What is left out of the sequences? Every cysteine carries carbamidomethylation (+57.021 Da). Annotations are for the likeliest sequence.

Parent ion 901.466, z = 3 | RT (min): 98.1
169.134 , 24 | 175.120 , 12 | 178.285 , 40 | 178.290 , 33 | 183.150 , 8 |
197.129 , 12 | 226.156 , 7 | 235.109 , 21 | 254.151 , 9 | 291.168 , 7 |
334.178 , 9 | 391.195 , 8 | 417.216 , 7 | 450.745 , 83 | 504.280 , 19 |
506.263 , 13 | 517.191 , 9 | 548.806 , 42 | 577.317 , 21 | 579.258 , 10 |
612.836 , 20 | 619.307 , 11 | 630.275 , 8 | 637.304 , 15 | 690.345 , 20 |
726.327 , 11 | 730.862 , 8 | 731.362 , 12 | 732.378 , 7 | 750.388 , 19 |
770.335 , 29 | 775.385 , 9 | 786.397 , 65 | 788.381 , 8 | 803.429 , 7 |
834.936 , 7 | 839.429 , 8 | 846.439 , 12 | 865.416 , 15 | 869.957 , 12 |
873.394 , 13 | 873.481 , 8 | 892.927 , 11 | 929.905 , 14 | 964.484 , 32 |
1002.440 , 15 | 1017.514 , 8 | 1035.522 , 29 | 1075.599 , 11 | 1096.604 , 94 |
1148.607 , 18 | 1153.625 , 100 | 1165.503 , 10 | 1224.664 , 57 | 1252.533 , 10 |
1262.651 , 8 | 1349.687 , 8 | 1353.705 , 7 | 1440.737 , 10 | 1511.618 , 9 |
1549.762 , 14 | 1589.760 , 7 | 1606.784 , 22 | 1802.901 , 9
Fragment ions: y1 (175.120), y3 (391.195), y4 (504.280), y5 (619.307), y6 (690.345), y7 (803.429), y8 2+ (450.745), y10 (1096.604), y10 2+ (548.806), y11 (1153.625), y11 2+ (577.317), y12 (1224.664), y12 2+ (612.836), y13 (1353.705), y14 (1440.737), y17 2+ (869.957), b2 (235.109), b3 (334.178), b5 (506.263), b6 (637.304), b7 (750.388), b8 (865.416), b9 (964.484), b10 (1035.522), b11 (1148.607), b12 (1262.651), b13 (1349.687), b15 (1549.762), b16 (1606.784), b18 (1802.901), y7-NH3 (786.397), b4-H2O (417.216), b7-H2O (732.378), b10-H2O (1017.514), b16-NH3 (1589.760), PV-CO internal (169.134), PV internal (197.129), GPV internal (254.151)
Peptide candidates:
1. YAVTAMLDVALNSEAGPVPLADISER 0.99
Cleavages seen: 21 of 25
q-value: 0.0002
Residues whose order the peaks leave open: Y1-A2, T4-A5, P17-V18, S24-E25
Likely also present: LENTAFAVFSLGDSSYEFFCQSGK/3 at m/z 902.08, with y3 (291.168), y5 (579.258), y6 (726.327), b8 (846.439), y7 (873.394), y8 (1002.440), y9 (1165.503), y10 (1252.533), y13 (1511.618)

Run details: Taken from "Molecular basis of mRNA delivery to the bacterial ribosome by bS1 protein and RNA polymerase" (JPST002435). The biological material was derived from Escherichia coli. Conditions of this sample: fraction: peptide SEC fraction 7. Protease used: trypsin. Spectra from Orbitrap Fusion Lumos, fragmentation method HCD.